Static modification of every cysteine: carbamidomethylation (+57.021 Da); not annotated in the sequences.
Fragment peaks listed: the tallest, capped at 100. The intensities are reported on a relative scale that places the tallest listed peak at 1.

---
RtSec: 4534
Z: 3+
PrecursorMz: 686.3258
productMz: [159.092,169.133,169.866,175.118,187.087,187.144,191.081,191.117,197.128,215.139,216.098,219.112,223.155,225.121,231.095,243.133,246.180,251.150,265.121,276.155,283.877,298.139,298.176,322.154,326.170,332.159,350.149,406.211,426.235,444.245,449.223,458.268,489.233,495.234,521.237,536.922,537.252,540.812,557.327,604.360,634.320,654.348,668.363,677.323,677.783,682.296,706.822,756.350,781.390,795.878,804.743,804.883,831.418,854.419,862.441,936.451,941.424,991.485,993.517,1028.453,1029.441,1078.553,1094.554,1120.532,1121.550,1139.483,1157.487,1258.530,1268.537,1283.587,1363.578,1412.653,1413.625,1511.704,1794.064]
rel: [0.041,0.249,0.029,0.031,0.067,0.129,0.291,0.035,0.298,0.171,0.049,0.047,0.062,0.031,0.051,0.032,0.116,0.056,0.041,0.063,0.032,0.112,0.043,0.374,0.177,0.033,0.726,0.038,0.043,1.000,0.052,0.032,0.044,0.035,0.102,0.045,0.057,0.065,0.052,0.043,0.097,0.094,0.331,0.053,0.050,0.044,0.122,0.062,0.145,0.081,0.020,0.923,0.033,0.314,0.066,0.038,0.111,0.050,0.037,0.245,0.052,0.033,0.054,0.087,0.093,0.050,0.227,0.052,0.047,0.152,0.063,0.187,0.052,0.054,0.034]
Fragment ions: {"y2 +VK": 246.180, "y5 +KTE": 604.360, "y7 +EE": 862.441, "y8 +E": 991.485, "y9 +E": 1120.532, "y10 +Y": 1283.587, "y11 +E": 1412.653, "y11^2": 706.822, "y12 +V": 1511.704, "y12^2": 756.350, "y13^2 +P": 804.883, "y13^3": 536.922, "y14^2 +V": 854.419, "b2 +YW": 350.149, "b3 +V": 449.223, "y4-18": 458.268, "y13-18^2": 795.878, "a2": 322.154, "int PVE": 326.170, "int PVEY": 489.233, "imm. W": 159.092, "y13^3 M+1": 537.252}
Shortlist:
- YWVPVEYEEEEKTEVK (high)
Calculated monoisotopic mass: 2055.9677 Da | Error: -5.9 ppm | Share of listed intensity explained: 42% | Cleavages seen: 10 of 15 | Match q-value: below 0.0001 | Order not fixed by the main ion series: Y1-W2, K12-E14, V15-K16
Likely also present: LTESCFLDCVK [z=2] - b2 215.139, y3 406.211, y4 521.237, y5 634.320, y6 781.390, y7 941.424, y8 1028.453, y9 1157.487, y10 1258.530

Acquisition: Sampled organism(s): Cricetulus griseus. Recorded for this sample: strain: CHO-K1 (monoclonal antibody producing); material: cells; medium: SFM-II; treatment: 37 °C (no shift). Digestion was done with trypsin. MS/MS on Orbitrap Eclipse, fragmentation by HCD.